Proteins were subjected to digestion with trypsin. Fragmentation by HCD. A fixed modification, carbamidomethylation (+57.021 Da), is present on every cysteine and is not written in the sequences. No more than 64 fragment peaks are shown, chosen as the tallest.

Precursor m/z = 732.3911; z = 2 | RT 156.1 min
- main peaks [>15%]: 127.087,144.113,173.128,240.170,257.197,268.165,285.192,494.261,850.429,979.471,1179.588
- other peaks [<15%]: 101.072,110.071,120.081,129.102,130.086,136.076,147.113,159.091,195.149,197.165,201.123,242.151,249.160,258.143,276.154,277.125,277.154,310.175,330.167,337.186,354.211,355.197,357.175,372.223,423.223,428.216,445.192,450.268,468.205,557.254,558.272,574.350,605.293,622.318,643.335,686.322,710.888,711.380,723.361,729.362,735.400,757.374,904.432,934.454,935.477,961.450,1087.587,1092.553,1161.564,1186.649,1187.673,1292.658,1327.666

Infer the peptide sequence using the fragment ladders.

Precursor m/z = 732.3911, charge = 2+, neutral mass = 1462.768 Da.

Stepping through the y ions from the C-terminus, beginning from water plus a proton (19.018):
y1 147.113: +128.095 = K
y2 276.154: +129.041 = E
y3 423.223: +147.069 = F
y4 494.261: +71.038 = A
y5 622.318: +128.057 = Q
y6 735.400: +113.082 = L/I
y7 850.429: +115.029 = D
y8 979.471: +129.042 = E
y9 1092.553: +113.082 = L/I
y10 1179.588: +87.035 = S
The last y ion falls 284.19 short of MH+, which corresponds to a gap that may be K + R (this step gives no order)

Take a proton (1.007) as the start and read the b series from the N-terminus:
b2 285.192: +284.185 = a gap that may be K + R (this step gives no order)
b3 372.223: +87.031 = S

These singly charged ions give only part of the sequence: (284.185 Da)SLEDLQAFEK. Read L as L or I.

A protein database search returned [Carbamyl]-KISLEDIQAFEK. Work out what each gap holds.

Gap 284.185 -> [Carbamyl]-KI (284.185)
The whole peptide comes to 1462.767 Da, against 1462.768 measured.

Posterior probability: 0.90
Other candidates: K[Carbamyl]ISLEDIQAFEK	0.05
Ions assigned (top candidate):
147.113: y1 +K
276.154: y2 +E
423.223: y3 +F
494.261: y4 +A
622.318: y5 +Q
735.400: y6 +I
850.429: y7 +D
979.471: y8 +E
1092.553: y9 +L
1179.588: y10 +S
285.192: b2 +[Carbamyl]-KI
372.223: b3 +S
129.102: y1-H2O
130.086: y1-NH3
258.143: y2-H2O
605.293: y5-NH3
268.165: b2-NH3
354.211: b3-H2O
355.197: b3-NH3
144.113: a1
257.197: a2
173.128: IS-CO internal
201.123: IS internal
242.151: IQ internal
330.167: SLE internal
357.175: DIQ internal
428.216: DIQA internal
445.192: SLED internal
101.072: imm(Q)
120.081: imm(F)